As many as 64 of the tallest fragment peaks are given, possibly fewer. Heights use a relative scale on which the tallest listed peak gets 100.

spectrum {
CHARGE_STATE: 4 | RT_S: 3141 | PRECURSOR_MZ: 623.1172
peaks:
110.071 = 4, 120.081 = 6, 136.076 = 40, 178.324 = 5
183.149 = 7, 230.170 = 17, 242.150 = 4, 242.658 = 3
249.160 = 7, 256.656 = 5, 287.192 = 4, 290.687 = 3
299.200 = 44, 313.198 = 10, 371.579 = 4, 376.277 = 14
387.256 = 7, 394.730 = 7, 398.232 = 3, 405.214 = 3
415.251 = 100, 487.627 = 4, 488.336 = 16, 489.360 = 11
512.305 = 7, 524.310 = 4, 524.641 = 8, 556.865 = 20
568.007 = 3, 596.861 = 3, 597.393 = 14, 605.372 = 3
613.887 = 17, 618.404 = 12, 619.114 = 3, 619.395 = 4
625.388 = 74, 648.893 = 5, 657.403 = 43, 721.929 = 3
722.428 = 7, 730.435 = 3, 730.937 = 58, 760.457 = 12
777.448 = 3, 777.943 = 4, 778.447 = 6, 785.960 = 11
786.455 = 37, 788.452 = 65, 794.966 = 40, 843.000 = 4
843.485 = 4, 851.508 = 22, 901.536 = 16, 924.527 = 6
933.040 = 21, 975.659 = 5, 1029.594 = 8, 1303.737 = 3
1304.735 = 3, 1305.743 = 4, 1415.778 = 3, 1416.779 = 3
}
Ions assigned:
mz,ion
415.251,b2
625.388,b4
788.452,b5
730.937,y8 2+
657.403,y7 2+
136.076,imm(Y)
794.966,y9 2+
786.455,y9-NH3 2+
851.508,y10 2+
933.040,y11 2+
556.865,y5 2+
613.887,y6 2+
230.170,whole tag
488.336,y4 2+
901.536,b6
376.277,y1
597.393,a4
618.404,y3
760.457,a5
785.960,y9-H2O 2+
489.360,y2
1029.594,b7
512.305,b3
387.256,a2
722.428,y8-NH3 2+
120.081,imm(F)
924.527,y11-NH3 2+
975.659,y4
648.893,y7-NH3 2+
287.192,b1
487.627,y8 3+
371.579,y5 3+
242.150,int. IQ
110.071,imm(H)
843.000,y10-NH3 2+
568.007,y10 3+
721.929,y8-H2O 2+
605.372,y6-NH3 2+
405.214,int. YIQ
Leading candidate: [+229.1629]-GQPIYIQFSNHK[+229.1629]ELK[+229.1629]
Probability: 99%
Modifications: a TMT 6/10/11-plex tag on the N-terminus, a TMT 6/10/11-plex tag on K12 and a TMT 6/10/11-plex tag on K15 | Elemental formula: C107[13C]12H188N25[15N]3O29 | Calculated mass: 2488.4411 Da | Explained intensity: 83% | Cleavages seen: 14 of 14 | Protein: Polypyrimidine tract-binding protein 1 (PTBP1, P26599) | Measured neutral mass: 2488.440 Da

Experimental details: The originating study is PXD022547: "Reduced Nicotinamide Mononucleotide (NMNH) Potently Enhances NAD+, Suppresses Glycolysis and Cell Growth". Sample species: Homo sapiens. Sample conditions: material: cultured cells. The digest was prepared with trypsin. MS instrument: Orbitrap Fusion Lumos | fragmentation: HCD.